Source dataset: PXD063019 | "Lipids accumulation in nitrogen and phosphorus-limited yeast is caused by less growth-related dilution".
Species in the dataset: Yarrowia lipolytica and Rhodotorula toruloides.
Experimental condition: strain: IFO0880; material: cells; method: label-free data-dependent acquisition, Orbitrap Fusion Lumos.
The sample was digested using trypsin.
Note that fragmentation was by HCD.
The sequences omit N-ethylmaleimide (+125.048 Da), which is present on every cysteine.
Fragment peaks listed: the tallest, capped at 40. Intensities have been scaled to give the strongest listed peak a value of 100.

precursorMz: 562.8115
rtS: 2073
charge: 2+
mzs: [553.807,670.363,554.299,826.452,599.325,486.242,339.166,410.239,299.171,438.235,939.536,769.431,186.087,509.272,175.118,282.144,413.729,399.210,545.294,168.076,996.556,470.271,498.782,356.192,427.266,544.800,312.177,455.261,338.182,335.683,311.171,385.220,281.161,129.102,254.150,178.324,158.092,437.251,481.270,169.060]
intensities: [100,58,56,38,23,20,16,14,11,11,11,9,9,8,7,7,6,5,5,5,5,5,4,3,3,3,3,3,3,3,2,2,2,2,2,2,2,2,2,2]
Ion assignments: 175.118 [y1]; 312.177 [y2]; 399.210 [y3]; 486.242 [y4]; 599.325 [y5]; 670.363 [y6]; 335.683 [y6^2+]; 769.431 [y7]; 385.220 [y7^2+]; 826.452 [y8]; 413.729 [y8^2+]; 939.536 [y9]; 470.271 [y9^2+]; 996.556 [y10]; 498.782 [y10^2+]; 186.087 [b2]; 299.171 [b3]; 356.192 [b4]; 455.261 [b5]; 168.076 [b2-H2O]; 169.060 [b2-NH3]; 281.161 [b3-H2O]; 282.144 [b3-NH3]; 338.182 [b4-H2O]; 339.166 [b4-NH3]; 437.251 [b5-H2O]; 438.235 [b5-NH3]; 509.272 [b6-NH3]; 158.092 [a2]; 427.266 [a5]; 553.807 [p-H2O^2+]; 554.299 [p-NH3^2+]
Possible identities:
  QGLGVALSSHR 0.99
PTMs: none
Formula: C47H81N17O15
Calculated monoisotopic mass: 1123.6098 Da
Matched intensity: 93%
Source protein: 26S proteasome regulatory subunit RPN2 (FGENESH: predicted gene_3.233, A0A0K3CFE6)
Residues: 161-171
Species: Rhodotorula toruloides